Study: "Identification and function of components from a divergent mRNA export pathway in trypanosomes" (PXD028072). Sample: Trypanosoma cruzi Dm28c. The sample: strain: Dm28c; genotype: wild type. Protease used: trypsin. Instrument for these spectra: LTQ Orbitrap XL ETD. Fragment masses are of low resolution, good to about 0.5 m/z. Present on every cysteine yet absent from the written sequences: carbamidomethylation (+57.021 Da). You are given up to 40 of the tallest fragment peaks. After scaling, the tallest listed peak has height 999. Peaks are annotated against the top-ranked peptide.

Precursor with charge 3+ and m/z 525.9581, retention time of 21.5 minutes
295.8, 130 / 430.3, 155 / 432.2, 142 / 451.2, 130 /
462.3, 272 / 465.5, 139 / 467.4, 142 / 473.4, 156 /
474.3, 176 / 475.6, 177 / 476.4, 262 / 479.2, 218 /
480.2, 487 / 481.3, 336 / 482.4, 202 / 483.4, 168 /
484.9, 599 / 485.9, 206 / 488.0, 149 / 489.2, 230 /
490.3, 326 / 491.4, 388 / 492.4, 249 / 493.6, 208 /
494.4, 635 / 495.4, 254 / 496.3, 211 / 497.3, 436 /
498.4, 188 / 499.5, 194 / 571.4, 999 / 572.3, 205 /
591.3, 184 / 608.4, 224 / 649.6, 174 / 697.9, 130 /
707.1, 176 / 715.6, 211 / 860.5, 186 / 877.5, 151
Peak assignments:
ion	m/z
y5	474.3
y6	571.4
y10++	484.9
b4	479.2
b5	608.4
b8	877.5
b4-NH3	462.3
b5-NH3	591.3
b9-H2O++	494.4
b13-H2O++	649.6
y13+++ or a4	451.2
b14++ or y14-H2O++	715.6
y6 M+1	572.3
Top hit: QPRPEPTAKPAAANK
Reliability: highly likely
Modifications: none
Molecular formula: C68H114N22O21
Error: -0.3 ppm
Matched intensity: 41%
Bonds covered: 5 of 14
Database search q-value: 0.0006
Taxon: Trypanosoma cruzi
Neutral mass: 1574.852 Da
Order not fixed by the main ion series: Q1-P4, P6-A8, A11-K15